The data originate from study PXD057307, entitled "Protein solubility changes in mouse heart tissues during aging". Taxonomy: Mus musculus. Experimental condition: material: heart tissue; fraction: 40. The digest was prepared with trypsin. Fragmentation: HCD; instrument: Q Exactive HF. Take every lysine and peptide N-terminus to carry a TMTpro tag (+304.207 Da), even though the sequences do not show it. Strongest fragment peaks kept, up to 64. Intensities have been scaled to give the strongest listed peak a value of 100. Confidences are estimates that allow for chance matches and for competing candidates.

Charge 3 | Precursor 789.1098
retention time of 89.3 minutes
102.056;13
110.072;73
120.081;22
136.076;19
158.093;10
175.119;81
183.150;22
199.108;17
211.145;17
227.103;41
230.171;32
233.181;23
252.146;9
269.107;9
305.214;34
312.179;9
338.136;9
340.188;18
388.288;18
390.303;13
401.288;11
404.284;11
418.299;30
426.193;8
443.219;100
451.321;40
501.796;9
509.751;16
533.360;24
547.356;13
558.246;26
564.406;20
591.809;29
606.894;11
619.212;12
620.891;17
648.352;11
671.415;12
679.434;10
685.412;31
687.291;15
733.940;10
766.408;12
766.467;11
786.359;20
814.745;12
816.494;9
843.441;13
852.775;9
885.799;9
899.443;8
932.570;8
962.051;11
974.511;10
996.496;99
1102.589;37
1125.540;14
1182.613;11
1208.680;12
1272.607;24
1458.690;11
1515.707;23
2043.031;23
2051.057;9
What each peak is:
102.056	immonium E
110.072	immonium H
120.081	immonium F
158.093	y1-NH3
175.119	y1
183.150	int PI-CO
199.108	int EP-CO
211.145	int PI
227.103	int EP
269.107	int MH
305.214	tag ion
312.179	y2
340.188	int EPI
390.303	a1
418.299	b1
426.193	y3-NH3
443.219	y3
547.356	b4^2+
558.246	y4
620.891	b5^2+
685.412	b6^2+
687.291	y5
733.940	b7^2+
786.359	y6
899.443	y7
962.051	b11^2+
974.511	y13^2+
996.496	y8
1125.540	y9
1272.607	y10
1458.690	y11
1515.707	y12
Sequences that fit:
1) LKGWFEPIVEDMHR	0.99
Modifications: only the fixed ones
Mass error: +7.0 ppm
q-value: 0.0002
Organism: Mus musculus
Neutral mass: 2364.308 Da
Residues the ladder does not order: none